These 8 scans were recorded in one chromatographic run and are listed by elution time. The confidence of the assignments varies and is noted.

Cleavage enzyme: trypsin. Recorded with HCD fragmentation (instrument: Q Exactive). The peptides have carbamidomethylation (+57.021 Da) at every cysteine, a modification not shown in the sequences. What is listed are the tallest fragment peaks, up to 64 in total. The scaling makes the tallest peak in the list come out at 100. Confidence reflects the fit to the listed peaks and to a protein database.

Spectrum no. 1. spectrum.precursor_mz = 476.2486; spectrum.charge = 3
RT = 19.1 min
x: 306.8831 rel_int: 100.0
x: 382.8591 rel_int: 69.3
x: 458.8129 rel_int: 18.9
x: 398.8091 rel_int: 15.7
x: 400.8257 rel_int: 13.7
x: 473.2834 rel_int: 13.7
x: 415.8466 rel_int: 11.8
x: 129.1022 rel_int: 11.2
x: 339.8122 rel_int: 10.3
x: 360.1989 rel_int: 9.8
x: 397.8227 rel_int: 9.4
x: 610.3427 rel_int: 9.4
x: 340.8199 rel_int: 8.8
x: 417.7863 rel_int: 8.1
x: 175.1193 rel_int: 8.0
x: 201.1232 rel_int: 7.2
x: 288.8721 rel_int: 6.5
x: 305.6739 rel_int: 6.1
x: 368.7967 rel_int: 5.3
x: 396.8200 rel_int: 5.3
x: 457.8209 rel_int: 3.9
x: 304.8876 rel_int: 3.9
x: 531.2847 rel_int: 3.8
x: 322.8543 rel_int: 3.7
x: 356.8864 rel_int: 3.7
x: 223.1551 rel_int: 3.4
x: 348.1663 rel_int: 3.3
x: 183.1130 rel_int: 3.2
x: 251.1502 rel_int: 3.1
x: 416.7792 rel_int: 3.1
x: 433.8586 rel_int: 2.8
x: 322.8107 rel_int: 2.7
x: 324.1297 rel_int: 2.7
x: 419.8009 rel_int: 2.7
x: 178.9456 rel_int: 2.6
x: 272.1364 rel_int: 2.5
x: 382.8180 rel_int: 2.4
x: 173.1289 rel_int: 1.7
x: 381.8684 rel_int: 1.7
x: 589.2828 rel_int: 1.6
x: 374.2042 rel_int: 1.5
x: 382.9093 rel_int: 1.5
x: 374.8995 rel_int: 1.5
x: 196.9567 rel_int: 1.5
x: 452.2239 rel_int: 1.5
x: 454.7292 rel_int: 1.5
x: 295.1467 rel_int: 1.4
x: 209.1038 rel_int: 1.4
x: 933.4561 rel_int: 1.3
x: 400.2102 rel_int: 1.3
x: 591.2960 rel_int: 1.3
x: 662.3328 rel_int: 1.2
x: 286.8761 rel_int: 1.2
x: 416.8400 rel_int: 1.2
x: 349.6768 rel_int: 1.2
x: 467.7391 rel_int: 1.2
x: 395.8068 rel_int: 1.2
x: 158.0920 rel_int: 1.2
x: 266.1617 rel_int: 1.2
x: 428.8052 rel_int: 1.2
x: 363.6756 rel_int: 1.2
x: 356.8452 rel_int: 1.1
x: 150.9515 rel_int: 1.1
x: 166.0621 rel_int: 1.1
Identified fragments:
y_1 +R 175.1193
y_3 +AN 360.1989
y_4 +I 473.2834
y_5 +H 610.3427
y_5++ 305.6739
y_6++ +H 374.2042
y_9++ +KDA 531.2847
y_10+++ +H 400.2102
y_1-NH3 158.0920
y_2-NH3 272.1364
b_3-H2O 348.1663
a_2 201.1232
Ranking: {"EVHKDAHHIANR": "medium, 75%"}

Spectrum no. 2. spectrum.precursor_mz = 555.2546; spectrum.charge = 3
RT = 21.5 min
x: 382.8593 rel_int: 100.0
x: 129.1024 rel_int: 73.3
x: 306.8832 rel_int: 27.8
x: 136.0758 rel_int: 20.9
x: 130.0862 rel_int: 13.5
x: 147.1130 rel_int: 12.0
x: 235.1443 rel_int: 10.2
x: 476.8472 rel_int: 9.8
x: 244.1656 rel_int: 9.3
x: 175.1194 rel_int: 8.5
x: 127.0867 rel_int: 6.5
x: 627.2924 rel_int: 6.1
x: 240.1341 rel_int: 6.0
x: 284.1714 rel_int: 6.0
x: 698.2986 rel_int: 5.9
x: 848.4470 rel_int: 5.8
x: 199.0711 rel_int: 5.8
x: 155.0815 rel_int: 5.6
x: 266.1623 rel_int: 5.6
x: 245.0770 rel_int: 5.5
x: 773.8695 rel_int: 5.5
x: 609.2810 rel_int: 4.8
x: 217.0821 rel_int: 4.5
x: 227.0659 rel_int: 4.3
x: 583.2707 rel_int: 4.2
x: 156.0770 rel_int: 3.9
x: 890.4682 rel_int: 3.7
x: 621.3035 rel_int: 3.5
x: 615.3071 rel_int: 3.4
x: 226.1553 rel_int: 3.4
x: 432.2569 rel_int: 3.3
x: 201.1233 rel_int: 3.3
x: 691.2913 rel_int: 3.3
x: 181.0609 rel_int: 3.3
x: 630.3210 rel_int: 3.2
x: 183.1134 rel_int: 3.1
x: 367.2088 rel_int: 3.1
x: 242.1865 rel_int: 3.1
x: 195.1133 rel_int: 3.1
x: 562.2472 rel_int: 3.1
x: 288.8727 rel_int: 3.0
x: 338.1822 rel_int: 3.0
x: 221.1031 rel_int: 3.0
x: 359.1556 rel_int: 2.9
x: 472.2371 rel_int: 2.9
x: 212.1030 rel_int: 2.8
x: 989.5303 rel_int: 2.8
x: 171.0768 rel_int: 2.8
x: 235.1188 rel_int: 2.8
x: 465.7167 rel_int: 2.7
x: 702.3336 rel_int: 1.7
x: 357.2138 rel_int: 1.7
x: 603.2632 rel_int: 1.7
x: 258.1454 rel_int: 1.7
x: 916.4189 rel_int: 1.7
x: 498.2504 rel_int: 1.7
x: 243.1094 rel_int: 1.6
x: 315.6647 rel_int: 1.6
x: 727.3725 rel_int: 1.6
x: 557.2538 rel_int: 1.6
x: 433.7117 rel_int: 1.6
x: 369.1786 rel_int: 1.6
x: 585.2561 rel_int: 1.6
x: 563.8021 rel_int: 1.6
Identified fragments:
y_1 +K 147.1130
y_2 +H 284.1714
y_4 +M[+15.9949]M 562.2472
y_5 +E 691.2913
b_2 +ED 245.0770
y_1-H2O 129.1024
y_1-NH3 130.0862
y_2-H2O 266.1623
y_4-CH4SO 498.2504
y_5-CH4SO 627.2924
y_7-NH3++ 465.7167
b_2-H2O 227.0659
b_4-NH3++ 235.1188
b_5-H2O 583.2707
b_6-H2O 698.2986
a_2 217.0821
Ranking: {"EDLKDDQKEM[+15.9949]MHK picked at isotope +1": "low, 60%", "EDLKDDQKEMM[+15.9949]HK picked at isotope +1": "very low, 25%"}

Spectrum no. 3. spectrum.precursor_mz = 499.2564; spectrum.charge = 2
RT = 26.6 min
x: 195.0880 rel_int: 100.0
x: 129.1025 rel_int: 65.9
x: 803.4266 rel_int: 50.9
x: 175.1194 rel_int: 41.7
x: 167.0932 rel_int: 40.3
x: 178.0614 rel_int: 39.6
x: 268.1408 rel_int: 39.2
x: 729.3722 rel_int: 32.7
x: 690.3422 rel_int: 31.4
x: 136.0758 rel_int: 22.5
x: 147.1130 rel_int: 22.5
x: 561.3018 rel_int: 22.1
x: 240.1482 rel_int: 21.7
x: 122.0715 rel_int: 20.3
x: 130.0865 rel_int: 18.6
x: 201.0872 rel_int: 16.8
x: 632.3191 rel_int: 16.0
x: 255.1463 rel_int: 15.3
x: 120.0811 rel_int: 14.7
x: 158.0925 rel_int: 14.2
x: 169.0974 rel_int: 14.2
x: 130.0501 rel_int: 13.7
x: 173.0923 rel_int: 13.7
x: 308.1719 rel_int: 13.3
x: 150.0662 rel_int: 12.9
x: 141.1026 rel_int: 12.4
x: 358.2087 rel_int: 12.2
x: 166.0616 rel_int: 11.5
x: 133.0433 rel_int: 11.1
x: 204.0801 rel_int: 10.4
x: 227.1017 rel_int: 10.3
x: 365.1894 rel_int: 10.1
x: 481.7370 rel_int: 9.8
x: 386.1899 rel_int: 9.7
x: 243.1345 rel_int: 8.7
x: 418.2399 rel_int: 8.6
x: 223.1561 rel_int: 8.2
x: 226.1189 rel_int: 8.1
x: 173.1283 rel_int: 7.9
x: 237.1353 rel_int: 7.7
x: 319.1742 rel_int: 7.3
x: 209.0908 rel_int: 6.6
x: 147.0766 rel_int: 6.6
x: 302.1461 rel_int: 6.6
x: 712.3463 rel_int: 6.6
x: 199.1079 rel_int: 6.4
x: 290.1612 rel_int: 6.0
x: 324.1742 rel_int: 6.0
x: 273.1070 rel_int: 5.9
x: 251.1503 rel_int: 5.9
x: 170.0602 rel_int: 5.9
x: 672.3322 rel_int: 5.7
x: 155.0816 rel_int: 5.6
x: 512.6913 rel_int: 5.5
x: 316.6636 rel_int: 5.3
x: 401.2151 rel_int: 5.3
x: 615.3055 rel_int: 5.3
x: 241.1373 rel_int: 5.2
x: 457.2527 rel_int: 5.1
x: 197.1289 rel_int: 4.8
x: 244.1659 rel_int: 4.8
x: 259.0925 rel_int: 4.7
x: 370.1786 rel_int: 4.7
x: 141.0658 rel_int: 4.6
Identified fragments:
y_1 +R 175.1194
y_3 +GS 319.1742
y_4 +V 418.2399
y_5 +E[+14.0157] 561.3018
y_6 +E 690.3422
y_7 +L 803.4266
b_2 +GH 195.0880
b_3 +L 308.1719
y_1-NH3 158.0925
y_3-NH3 302.1461
y_4-NH3 401.2151
y_6-H2O 672.3322
b_3-H2O 290.1612
a_2 167.0932
int(LEE[+14.0157]) 386.1899
Ranking: {"GHLEE[+14.0157]VGSR": "fairly high, 85%"}
Explained intensity: 36%; Residues the ladder does not order: G1-H2, G7-S8

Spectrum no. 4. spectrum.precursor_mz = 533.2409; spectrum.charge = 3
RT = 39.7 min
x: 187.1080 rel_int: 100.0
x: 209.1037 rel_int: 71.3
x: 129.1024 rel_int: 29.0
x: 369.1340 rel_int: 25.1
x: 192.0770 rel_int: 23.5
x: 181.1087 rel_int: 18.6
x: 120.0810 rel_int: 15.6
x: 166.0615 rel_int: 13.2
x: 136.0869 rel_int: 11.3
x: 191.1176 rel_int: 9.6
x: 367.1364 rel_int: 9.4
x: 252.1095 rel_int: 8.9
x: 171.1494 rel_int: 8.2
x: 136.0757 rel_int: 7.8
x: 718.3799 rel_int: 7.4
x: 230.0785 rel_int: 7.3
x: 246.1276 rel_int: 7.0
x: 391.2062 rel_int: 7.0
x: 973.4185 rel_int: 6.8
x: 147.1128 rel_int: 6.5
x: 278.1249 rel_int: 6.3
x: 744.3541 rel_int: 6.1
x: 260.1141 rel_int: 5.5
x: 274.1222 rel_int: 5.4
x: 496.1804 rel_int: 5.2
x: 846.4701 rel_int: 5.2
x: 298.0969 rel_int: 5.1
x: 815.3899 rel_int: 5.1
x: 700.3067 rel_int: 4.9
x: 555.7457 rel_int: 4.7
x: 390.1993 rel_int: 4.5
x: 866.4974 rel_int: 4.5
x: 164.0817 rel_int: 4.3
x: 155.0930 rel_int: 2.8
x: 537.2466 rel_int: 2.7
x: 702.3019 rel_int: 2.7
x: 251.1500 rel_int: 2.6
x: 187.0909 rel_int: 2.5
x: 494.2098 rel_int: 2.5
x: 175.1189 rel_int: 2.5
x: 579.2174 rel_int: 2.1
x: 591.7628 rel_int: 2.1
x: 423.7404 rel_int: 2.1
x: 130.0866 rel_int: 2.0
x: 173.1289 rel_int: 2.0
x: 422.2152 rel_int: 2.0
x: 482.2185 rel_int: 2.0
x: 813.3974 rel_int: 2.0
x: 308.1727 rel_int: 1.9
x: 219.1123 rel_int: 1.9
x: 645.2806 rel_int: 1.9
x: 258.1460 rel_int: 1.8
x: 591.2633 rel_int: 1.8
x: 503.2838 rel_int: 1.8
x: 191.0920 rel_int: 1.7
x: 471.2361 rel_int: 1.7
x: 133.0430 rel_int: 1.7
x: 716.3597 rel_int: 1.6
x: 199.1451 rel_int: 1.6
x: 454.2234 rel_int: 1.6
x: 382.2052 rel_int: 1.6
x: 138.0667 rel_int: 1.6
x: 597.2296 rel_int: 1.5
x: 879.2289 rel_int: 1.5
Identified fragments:
y_2 +PA 187.1080
b_2 +AH 209.1037
b_3 +C 369.1340
b_4 +I 482.2185
b_5 +Y 645.2806
b_6 +G 702.3019
b_7 +L 815.3899
b_10++ +HND 591.2633
b_2-H2O 191.0920
a_2 181.1087
a_4 454.2234
int(ND) 230.0785
int(CI-CO) 246.1276
int(LH) 251.1500
int(HN) 252.1095
int(CI) 274.1222
int(HC) 298.0969
int(GLH) 308.1727
int(HND) 367.1364
int(GLHN) 422.2152
int(YGLH) 471.2361
int(CIYG) 494.2098
int(HNDE) 496.1804
imm. C(cam) 133.0430
imm. Y 136.0757
b_10++ 13C 591.7628
Ranking: {"AHCIYGLHNDETPA": "high, 99%"}
Explained intensity: 58%; Cleavage: one end was not made by the enzyme; Residues the ladder does not order: A1-H2, H8-D10, E11-T12, P13-A14

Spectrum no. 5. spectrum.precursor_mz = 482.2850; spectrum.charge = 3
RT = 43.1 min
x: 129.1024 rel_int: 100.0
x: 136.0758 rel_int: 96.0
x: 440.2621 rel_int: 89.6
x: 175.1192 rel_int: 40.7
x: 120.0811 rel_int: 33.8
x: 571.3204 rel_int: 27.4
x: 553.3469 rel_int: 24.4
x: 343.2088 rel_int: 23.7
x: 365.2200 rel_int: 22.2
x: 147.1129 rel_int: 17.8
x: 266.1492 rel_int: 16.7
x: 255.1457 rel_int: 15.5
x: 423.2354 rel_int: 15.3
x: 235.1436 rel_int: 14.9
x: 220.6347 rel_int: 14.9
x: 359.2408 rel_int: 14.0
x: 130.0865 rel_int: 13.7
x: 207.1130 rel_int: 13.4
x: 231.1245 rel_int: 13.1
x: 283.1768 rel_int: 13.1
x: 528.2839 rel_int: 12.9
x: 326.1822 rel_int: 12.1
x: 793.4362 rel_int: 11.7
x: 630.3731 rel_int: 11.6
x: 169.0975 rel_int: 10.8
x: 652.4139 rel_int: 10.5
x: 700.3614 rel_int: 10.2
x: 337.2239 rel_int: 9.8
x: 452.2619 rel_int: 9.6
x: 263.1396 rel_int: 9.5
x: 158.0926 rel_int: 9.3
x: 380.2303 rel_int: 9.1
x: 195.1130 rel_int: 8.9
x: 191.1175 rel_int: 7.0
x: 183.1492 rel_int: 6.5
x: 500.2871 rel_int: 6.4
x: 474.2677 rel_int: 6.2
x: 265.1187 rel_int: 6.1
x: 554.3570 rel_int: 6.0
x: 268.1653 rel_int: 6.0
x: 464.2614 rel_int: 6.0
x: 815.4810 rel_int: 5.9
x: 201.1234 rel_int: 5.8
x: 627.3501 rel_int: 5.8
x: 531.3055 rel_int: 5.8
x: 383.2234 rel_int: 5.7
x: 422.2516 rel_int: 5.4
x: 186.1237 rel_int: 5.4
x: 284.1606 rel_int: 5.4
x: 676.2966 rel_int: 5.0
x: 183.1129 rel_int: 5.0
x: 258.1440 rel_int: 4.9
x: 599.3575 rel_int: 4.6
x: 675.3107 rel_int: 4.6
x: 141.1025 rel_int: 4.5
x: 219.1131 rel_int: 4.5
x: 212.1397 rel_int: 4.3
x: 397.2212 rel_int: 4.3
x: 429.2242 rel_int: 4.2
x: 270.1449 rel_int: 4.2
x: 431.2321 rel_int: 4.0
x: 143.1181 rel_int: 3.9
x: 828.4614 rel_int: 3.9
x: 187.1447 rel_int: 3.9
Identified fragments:
y_1 +R 175.1192
y_3 +PA 343.2088
y_4 +P 440.2621
y_4++ 220.6347
y_5 +L 553.3469
y_6 +V 652.4139
y_7 +Y 815.4810
b_5 531.3055
b_6 +V 630.3731
b_7 +Y 793.4362
b_7++ 397.2212
y_1-NH3 158.0926
y_3-NH3 326.1822
y_4-H2O 422.2516
y_4-NH3 423.2354
b_12-NH3++ 627.3501
int(PA-CO) 141.1025
int(PA) 169.0975
int(PP) 195.1130
int(VY-CO) 235.1436
int(VY) 263.1396
int(PPA) 266.1492
int(PAV) 268.1653
int(PPAV) 365.2200
int(PAVY) 431.2321
int(PPAVY) 528.2839
imm. Y 136.0758
Ranking: {"KHPPAVYVLPPAR": "high, 99%"}
Explained intensity: 54%; Cleavage: one end was not made by the enzyme; Residues the ladder does not order: K1-A5, P11-A12

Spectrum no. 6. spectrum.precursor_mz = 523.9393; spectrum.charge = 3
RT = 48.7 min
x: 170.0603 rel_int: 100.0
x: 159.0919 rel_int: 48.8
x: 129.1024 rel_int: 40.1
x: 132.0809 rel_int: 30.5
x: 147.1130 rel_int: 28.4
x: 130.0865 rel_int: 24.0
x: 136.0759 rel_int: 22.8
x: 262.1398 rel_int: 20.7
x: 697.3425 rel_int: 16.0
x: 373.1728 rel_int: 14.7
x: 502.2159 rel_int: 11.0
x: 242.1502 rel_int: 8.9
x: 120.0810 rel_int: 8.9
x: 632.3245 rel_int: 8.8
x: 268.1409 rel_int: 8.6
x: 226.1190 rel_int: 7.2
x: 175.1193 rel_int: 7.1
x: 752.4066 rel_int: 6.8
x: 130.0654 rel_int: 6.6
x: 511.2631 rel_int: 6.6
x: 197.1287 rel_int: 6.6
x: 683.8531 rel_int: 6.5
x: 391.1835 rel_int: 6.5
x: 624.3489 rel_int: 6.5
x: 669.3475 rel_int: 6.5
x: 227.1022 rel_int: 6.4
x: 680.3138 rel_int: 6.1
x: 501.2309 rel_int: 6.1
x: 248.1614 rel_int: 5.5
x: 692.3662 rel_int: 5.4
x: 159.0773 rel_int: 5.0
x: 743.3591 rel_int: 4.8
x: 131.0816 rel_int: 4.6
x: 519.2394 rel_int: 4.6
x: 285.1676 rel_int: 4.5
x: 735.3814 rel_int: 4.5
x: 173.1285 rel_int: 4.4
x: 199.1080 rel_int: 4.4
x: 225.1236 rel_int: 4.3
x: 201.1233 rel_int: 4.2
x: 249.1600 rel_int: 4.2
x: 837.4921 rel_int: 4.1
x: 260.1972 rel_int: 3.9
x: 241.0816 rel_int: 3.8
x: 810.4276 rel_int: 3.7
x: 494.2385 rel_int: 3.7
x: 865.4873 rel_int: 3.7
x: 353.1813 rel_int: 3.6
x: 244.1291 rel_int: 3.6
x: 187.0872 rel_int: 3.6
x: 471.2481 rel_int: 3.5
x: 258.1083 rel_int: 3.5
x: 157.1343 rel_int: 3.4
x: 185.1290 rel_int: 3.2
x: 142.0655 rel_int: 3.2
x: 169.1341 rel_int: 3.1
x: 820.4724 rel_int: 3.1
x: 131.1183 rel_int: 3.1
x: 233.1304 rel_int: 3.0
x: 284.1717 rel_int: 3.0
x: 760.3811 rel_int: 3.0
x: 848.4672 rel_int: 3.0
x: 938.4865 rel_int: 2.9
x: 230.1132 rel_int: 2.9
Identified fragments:
y_1 +K 147.1130
y_2 +D 262.1398
y_3 +E 391.1835
y_4 +Q 519.2394
y_5 +L 632.3245
y_6 +Q 760.3811
y_11++ 692.3662
b_3 +WQR 471.2481
b_5 +PE 697.3425
b_6 +I 810.4276
b_7 +Q 938.4865
y_1-H2O 129.1024
y_1-NH3 130.0865
y_2-H2O 244.1291
y_3-H2O 373.1728
y_3-H2O++ 187.0872
y_4-H2O 501.2309
y_4-NH3 502.2159
y_6-NH3 743.3591
y_11-NH3++ 683.8531
b_5-NH3 680.3138
a_5 669.3475
int(QRPE) 511.2631
imm. W 159.0919
Ranking: {"WQRPEIQLQEDK": "high, 99%"}
Explained intensity: 46%; Cleavage: one end was not made by the enzyme; Residues the ladder does not order: Q2-R3, P4-E5

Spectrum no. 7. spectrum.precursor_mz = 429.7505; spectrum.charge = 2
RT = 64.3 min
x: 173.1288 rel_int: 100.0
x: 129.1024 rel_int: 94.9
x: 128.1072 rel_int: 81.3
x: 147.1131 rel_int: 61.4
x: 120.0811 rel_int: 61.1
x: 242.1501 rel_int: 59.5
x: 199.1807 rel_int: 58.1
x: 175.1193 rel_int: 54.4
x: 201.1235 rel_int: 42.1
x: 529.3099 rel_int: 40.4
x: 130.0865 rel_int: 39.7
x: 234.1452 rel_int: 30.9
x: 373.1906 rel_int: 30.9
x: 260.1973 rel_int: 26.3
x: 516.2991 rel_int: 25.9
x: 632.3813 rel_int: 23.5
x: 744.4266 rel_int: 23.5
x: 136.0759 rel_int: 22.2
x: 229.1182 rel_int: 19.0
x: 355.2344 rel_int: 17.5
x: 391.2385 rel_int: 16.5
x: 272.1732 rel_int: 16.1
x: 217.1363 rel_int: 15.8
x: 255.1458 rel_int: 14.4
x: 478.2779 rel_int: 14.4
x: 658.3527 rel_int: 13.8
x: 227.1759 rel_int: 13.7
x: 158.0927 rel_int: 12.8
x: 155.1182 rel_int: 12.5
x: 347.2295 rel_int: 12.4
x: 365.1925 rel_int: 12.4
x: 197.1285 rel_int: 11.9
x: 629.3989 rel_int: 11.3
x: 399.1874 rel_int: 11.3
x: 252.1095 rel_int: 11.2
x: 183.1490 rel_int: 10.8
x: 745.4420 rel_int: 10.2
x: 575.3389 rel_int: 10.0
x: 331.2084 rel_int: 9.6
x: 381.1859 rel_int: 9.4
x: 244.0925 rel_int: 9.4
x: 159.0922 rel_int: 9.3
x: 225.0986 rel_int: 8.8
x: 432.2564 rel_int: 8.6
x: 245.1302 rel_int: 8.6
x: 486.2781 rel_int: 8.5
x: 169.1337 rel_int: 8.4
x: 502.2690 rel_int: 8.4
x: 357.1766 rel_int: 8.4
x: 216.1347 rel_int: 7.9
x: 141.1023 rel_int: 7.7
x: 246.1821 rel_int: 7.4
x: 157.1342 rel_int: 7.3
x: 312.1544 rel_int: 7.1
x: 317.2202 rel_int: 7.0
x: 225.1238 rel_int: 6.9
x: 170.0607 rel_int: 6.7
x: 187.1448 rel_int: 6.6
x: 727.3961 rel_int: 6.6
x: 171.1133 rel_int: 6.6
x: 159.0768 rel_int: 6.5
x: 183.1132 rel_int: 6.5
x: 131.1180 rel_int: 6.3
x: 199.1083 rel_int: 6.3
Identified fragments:
y_1 +K 147.1131
y_2 +S 234.1452
y_3 +L 347.2295
y_5 +DI 575.3389
b_3 +[+42.0106]-IQD 399.1874
y_1-H2O 129.1024
y_1-NH3 130.0865
y_2-H2O 216.1347
a_1 128.1072
Ranking: {"[+42.0106]-IQDILSK": "medium, 75%"}

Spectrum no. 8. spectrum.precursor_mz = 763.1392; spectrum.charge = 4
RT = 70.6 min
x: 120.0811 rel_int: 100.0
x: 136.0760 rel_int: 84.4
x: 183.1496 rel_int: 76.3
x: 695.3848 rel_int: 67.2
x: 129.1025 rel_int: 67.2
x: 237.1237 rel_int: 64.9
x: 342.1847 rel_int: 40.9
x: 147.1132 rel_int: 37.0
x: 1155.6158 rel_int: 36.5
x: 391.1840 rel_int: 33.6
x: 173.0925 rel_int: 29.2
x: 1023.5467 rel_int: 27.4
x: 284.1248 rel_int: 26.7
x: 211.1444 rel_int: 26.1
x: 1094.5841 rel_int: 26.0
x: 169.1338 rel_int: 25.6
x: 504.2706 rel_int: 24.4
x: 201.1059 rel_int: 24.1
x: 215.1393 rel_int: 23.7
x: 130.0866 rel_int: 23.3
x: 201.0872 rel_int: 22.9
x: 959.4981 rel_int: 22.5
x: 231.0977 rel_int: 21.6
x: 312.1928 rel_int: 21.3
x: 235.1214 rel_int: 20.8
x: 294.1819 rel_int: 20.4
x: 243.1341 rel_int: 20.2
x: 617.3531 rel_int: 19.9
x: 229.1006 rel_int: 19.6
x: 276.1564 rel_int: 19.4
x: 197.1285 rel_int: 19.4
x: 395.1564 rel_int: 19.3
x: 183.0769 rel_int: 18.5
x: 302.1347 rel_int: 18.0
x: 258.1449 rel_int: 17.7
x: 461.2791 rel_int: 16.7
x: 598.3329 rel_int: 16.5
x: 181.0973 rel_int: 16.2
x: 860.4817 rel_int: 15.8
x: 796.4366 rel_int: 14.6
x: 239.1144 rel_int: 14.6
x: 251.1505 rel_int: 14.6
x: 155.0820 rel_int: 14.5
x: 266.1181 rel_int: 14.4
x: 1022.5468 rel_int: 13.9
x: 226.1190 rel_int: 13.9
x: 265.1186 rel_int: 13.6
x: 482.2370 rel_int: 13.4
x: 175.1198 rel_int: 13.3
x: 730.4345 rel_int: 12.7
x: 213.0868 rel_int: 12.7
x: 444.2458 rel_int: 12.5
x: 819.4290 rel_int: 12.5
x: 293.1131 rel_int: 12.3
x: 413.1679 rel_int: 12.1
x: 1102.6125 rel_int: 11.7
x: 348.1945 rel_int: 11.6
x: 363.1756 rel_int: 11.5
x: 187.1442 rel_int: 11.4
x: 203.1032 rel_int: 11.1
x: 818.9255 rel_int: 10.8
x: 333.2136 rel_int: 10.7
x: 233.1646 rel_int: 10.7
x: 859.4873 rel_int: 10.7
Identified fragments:
y_1 +K 147.1132
y_3 +SV 333.2136
y_5 +HQ 598.3329
y_6 +P 695.3848
y_6++ 348.1945
y_7 +T 796.4366
y_8 +Y 959.4981
y_10 +PV 1155.6158
y_14++ 818.9255
b_2 +MP 229.1006
b_3 +I 342.1847
y_1-H2O 129.1025
y_1-NH3 130.0866
y_4-NH3 444.2458
a_2 201.1059
int(PIT-H2O) 294.1819
int(PIT) 312.1928
int(PHQ) 363.1756
int(HTDK) 482.2370
imm. F 120.0811
imm. Y 136.0760
y_14++ 13C 819.4290
Ranking: {"MPITYDNGFLFIHTDKPVYTPHQSVK picked at isotope +1": "medium, 80%", "MPITYDN[+0.9840]GFLFIHTDKPVYTPHQSVK": "very low, 5%"}